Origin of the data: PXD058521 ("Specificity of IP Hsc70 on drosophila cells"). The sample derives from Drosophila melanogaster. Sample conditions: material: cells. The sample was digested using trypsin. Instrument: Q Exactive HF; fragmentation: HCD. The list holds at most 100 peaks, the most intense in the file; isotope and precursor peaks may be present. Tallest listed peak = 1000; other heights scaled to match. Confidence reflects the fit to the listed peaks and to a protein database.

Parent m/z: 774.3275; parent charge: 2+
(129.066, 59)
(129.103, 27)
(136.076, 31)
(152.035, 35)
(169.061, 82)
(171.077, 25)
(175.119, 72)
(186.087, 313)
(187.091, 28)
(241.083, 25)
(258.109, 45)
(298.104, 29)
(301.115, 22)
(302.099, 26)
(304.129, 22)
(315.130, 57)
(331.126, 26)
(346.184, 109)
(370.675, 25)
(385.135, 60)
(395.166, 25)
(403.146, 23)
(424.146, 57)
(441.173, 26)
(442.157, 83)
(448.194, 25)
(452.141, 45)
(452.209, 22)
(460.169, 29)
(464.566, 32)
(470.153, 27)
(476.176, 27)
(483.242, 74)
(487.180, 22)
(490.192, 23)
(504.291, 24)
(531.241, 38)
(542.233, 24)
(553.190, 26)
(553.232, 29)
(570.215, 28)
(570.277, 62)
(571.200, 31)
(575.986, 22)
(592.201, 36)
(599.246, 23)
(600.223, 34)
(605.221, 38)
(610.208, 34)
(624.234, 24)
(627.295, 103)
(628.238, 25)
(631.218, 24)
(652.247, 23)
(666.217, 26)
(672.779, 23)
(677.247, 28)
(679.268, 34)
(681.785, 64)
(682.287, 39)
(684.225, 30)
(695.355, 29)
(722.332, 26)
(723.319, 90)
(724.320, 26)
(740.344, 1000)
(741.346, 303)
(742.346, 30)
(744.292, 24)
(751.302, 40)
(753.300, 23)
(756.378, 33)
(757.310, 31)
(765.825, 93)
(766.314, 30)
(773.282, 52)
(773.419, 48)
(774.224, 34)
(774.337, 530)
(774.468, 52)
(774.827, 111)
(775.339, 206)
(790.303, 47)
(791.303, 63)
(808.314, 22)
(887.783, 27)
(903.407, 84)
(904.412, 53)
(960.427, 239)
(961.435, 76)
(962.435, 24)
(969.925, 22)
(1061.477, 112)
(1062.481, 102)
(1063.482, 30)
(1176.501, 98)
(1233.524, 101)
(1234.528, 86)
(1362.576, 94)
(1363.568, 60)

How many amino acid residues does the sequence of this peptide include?
Its length is 15 residues.

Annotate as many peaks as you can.
y1 = 175.12; y3 = 346.18; y4 = 483.24; y5 = 570.28; y6 = 627.30; y7 = 740.34; y7++ = 370.68; y8 = 903.41; y8++ = 452.21; y9 = 960.43; y10 = 1061.48; y10++ = 531.24; y11 = 1176.50; y12 = 1233.52; y13 = 1362.58; y13++ = 681.79; b2 = 186.09; b3 = 315.13; b5 = 487.18; b8 = 808.31; y7-H2O = 722.33; y7-NH3 = 723.32; y13-H2O++ = 672.78; b2-NH3 = 169.06; b3-NH3 = 298.10; b5-NH3 = 470.15; b6-H2O = 570.22; b6-NH3 = 571.20; b8-H2O = 790.30; int(P(+15.99)G) = 171.08; int(QE) = 258.11; int(EGD) = 302.10; int(GDTG) = 331.13; int(P(+15.99)GSH) = 395.17; int(EGDT) = 403.15; Imm-Y = 136.08; b2 M+1 = 187.09; y13++ M+1 = 682.29; y7-NH3 M+1 = 724.32; y7 M+1 = 741.35; y7 M+2 = 742.35; y8 M+1 = 904.41; y9 M+1 = 961.44; y9 M+2 = 962.44; y10 M+1 = 1062.48; y10 M+2 = 1063.48; y12 M+1 = 1234.53; y13 M+1 = 1363.57

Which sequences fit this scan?
GQEGDTGYP(+15.99)GSHGNR
P(correct): 0.90

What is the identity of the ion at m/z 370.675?
The signal at m/z 370.675 is annotated y7++: the last 7 residues (PGSHGNR), charge 2+.

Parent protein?
Viking, isoform A (vkg, Q9VMV5), residues 540 to 554 (shared; other genes: 1).

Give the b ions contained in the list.
b2, b3, b5 and b8.

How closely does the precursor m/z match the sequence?
The error is +0.5 ppm relative to the theoretical m/z of 774.3271.